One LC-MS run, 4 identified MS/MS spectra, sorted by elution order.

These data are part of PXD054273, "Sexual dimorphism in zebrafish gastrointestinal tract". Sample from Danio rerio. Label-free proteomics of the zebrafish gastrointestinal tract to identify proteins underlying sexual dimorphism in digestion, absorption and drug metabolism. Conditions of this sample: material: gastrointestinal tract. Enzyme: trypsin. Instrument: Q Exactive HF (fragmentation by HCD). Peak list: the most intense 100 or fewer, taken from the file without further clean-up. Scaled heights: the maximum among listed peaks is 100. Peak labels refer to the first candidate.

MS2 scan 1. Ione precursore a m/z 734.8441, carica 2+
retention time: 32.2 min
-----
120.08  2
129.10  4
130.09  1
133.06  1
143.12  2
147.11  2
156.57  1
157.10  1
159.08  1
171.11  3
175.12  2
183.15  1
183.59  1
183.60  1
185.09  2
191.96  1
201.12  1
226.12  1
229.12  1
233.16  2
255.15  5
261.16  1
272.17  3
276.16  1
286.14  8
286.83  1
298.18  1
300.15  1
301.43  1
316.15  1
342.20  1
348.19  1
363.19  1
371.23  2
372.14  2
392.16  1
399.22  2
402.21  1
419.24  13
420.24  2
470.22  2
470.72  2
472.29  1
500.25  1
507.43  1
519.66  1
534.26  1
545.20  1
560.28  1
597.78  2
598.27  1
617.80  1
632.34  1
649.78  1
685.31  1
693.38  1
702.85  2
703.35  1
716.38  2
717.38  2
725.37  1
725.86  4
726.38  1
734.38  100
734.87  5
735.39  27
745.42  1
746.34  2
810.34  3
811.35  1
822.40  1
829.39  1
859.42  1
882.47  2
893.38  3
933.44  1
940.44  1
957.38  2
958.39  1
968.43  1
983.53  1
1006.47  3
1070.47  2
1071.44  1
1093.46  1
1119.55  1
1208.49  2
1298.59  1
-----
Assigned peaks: 276.16 -> y2 +KE, 363.19 -> y3 +S, 500.25 -> y4 +H, 810.34 -> y6 +YM[Oxidation], 957.38 -> y7 +M[Oxidation], 1070.47 -> y8 +L, 1298.59 -> y10 +DL, 649.78 -> y10²⁺, 685.31 -> y11²⁺ +A, 171.11 -> b2 +VA, 286.14 -> b3 +D, 399.22 -> b4 +L, 822.40 -> b7 +LM[Oxidation]Y, 893.38 -> y7-CH4SO, 1006.47 -> y8-CH4SO, 1119.55 -> y9-CH4SO, 617.80 -> y10-CH4SO²⁺, 143.12 -> a2, 371.23 -> a4, 702.85 -> precursor-CH4SO²⁺, 300.15 -> ADL internal, 342.20 -> DLL internal, 372.14 -> M[Oxidation]HS internal, 703.35 -> precursor-CH4SO²⁺ 13C, 811.35 -> y6 13C, 958.39 -> y7 13C
Best match: VADLLM[Oxidation]YM[Oxidation]HSKE
Match confidence: 99%
Share of listed intensity explained: 18%
Backbone bonds with an ion: 10 of 11
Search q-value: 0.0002
Measured neutral mass: 1467.674 Da

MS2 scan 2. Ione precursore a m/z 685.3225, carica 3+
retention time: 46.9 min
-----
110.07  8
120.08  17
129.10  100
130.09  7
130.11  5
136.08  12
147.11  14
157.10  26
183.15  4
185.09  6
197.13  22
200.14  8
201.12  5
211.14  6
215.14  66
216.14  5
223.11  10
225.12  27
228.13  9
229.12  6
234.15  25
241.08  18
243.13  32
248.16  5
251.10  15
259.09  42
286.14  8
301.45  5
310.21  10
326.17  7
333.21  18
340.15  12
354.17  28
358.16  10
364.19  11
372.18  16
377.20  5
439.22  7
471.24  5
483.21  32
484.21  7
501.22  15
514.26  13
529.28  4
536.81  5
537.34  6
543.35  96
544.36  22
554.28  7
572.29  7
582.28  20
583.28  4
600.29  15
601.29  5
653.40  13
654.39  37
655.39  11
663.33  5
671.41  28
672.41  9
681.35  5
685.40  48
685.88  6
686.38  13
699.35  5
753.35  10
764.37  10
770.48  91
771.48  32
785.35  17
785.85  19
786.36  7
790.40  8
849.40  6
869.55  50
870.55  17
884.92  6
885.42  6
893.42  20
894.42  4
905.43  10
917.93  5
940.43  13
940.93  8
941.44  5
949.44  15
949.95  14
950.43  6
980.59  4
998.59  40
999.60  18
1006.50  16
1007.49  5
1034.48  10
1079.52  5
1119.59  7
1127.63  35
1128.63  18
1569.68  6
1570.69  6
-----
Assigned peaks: 147.11 -> y1 +K, 248.16 -> y2 +T, 377.20 -> y3 +E, 514.26 -> y4 +H, 790.40 -> y6 +YI, 905.43 -> y7 +D, 1034.48 -> y8 +E, 1569.68 -> y13, 785.35 -> y13²⁺, 849.40 -> y14²⁺ +K, 884.92 -> y15²⁺ +A, 949.44 -> y16²⁺ +E, 157.10 -> b2 +GV, 286.14 -> b3 +E, 130.09 -> y1-NH3, 582.28 -> y9-H2O²⁺, 753.35 -> y13-CH4SO²⁺, 940.43 -> y16-H2O²⁺, 129.10 -> a2, 110.07 -> imm H, 120.08 -> imm F, 136.08 -> imm Y, 130.11 -> a2 13C, 785.85 -> y13²⁺ 13C, 786.36 -> y13²⁺ 13C2, 885.42 -> y15²⁺ 13C, 940.93 -> y16-H2O²⁺ 13C, 941.44 -> y16-H2O²⁺ 13C2, 1570.69 -> y13 13C
Best match: GVEAKPGM[Oxidation]SFEDYIHETK
Match confidence: 99%
Share of listed intensity explained: 24%
Backbone bonds with an ion: 11 of 17
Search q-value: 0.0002
Measured neutral mass: 2052.946 Da
Further peaks fit a co-eluting peptide: ELEEVVQPIVSK, 2+, precursor 685.38. Ions: 234.15 -> y2, 243.13 -> b2, 333.21 -> y3, 372.18 -> b3, 501.22 -> b4, 543.35 -> y5, 600.29 -> b5, 671.41 -> y6, 699.35 -> b6, 770.48 -> y7, 869.55 -> y8, 998.59 -> y9, 1127.63 -> y10

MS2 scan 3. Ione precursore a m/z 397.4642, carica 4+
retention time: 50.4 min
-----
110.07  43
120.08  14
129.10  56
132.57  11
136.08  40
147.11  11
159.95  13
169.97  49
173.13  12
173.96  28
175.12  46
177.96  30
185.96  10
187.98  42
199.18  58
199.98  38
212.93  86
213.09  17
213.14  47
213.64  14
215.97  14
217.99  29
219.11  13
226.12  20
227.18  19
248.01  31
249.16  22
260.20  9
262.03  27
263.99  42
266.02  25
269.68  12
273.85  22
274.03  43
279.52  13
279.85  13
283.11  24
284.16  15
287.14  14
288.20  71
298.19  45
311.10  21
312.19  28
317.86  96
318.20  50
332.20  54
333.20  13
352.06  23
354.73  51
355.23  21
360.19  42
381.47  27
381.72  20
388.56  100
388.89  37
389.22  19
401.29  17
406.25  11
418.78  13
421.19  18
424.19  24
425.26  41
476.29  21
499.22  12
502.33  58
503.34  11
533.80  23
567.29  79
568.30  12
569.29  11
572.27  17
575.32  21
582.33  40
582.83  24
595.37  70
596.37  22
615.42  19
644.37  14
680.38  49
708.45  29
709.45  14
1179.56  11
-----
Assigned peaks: 175.12 -> y1 +R, 288.20 -> y2 +L, 425.26 -> y3 +H, 213.14 -> y3²⁺, 269.68 -> y4²⁺ +L, 595.37 -> y5 +G, 298.19 -> y5²⁺, 708.45 -> y6 +L, 354.73 -> y6²⁺, 418.78 -> y7²⁺ +K, 279.52 -> y7³⁺, 476.29 -> y8²⁺ +D, 317.86 -> y8³⁺, 533.80 -> y9²⁺ +D, 582.33 -> y10²⁺ +P, 388.56 -> y10³⁺, 311.10 -> b2 +M[Oxidation]Y, 424.19 -> b3 +L, 360.19 -> b3-CH4SO, 572.27 -> b5-CH4SO, 283.11 -> a2, 381.47 -> precursor-CH4SO⁴⁺, 110.07 -> imm H, 136.08 -> imm Y, 213.64 -> y3²⁺ 13C, 318.20 -> y8³⁺ 13C, 355.23 -> y6²⁺ 13C, 381.72 -> precursor-CH4SO⁴⁺ 13C, 388.89 -> y10³⁺ 13C, 389.22 -> y10³⁺ 13C2, 582.83 -> y10²⁺ 13C, 596.37 -> y5 13C
Best match: M[Oxidation]YLPDDKLGLHLR
Match confidence: 99%
Share of listed intensity explained: 47%
Backbone bonds with an ion: 11 of 12
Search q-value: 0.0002
Measured neutral mass: 1585.828 Da

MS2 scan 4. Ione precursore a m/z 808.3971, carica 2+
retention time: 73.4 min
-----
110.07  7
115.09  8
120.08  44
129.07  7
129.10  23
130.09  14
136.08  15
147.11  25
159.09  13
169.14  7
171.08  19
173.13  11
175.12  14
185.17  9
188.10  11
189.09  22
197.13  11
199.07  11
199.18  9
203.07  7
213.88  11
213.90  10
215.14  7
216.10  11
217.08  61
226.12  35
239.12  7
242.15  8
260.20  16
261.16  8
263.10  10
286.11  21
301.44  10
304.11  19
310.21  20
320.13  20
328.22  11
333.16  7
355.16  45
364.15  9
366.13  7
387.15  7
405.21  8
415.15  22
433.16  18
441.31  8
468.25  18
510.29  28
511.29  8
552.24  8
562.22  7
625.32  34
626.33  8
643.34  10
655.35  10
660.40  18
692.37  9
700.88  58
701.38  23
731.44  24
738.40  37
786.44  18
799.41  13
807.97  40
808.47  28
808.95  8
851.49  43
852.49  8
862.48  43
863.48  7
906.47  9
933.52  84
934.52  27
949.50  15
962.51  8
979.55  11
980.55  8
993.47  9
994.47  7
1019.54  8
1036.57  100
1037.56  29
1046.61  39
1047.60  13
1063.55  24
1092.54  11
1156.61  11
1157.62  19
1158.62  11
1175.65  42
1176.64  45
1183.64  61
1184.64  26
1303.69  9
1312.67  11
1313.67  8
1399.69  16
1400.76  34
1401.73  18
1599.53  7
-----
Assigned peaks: 147.11 -> y1 +K, 260.20 -> y2 +I, 510.29 -> y4 +SY, 625.32 -> y5 +D, 738.40 -> y6 +I, 851.49 -> y7 +L, 979.55 -> y8 +Q, 1036.57 -> y9 +G, 1183.64 -> y10 +F, 1312.67 -> y11 +E, 217.08 -> b2 +TD, 304.11 -> b3 +S, 433.16 -> b4 +E, 129.10 -> y1-H2O, 130.09 -> y1-NH3, 962.51 -> y8-NH3, 1019.54 -> y9-NH3, 199.07 -> b2-H2O, 286.11 -> b3-H2O, 415.15 -> b4-H2O, 562.22 -> b5-H2O, 189.09 -> a2, 333.16 -> FGQ internal, 364.15 -> SEF internal, 366.13 -> DSY internal, 120.08 -> imm F, 136.08 -> imm Y, 626.33 -> y5 13C, 852.49 -> y7 13C, 980.55 -> y8 13C, 1037.56 -> y9 13C, 1184.64 -> y10 13C, 1313.67 -> y11 13C
Best match: TDSEFGQLIDSYIK
Match confidence: 99%
Share of listed intensity explained: 40%
Backbone bonds with an ion: 11 of 13
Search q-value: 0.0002
Measured neutral mass: 1614.780 Da